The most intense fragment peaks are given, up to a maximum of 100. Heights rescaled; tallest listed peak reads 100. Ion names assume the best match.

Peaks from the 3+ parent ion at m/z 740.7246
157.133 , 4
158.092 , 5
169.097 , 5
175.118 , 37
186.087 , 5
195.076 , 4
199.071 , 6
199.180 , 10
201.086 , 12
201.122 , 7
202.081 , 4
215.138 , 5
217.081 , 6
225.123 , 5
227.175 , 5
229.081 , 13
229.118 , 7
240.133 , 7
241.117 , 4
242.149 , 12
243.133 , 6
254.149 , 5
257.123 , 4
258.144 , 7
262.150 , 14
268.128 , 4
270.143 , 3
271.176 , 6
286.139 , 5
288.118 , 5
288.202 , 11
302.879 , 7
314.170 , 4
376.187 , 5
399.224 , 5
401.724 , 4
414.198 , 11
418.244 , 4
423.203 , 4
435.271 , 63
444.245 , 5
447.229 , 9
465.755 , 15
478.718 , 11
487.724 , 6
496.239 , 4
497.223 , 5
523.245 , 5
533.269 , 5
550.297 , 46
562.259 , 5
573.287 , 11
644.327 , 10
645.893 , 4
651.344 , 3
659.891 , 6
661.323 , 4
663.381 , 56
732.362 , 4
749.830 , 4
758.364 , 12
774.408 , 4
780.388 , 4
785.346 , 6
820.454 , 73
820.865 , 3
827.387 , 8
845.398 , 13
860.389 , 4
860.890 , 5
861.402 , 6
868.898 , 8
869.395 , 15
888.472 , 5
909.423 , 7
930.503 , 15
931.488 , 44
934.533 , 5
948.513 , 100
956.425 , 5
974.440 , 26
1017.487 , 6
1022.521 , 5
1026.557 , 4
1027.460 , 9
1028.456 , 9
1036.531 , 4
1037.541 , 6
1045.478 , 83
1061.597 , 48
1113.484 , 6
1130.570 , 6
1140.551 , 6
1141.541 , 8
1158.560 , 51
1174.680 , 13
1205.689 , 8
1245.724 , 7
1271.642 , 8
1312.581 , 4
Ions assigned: none made
Leading candidate: unknown

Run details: The sample was prepared from Mus musculus. Heart lysates in RIPA buffer immunoprecipitated with anti-DBT, anti-MCCA or IgG on protein G beads; tryptic peptides analysed label-free by nanoLC C18 on Q Exactive HF, positive ESI, data-dependent acquisition. Experimental condition: treatment: anti-MCCA antibody pull-down. Enzyme used for proteolysis: trypsin. Fragmentation type: HCD.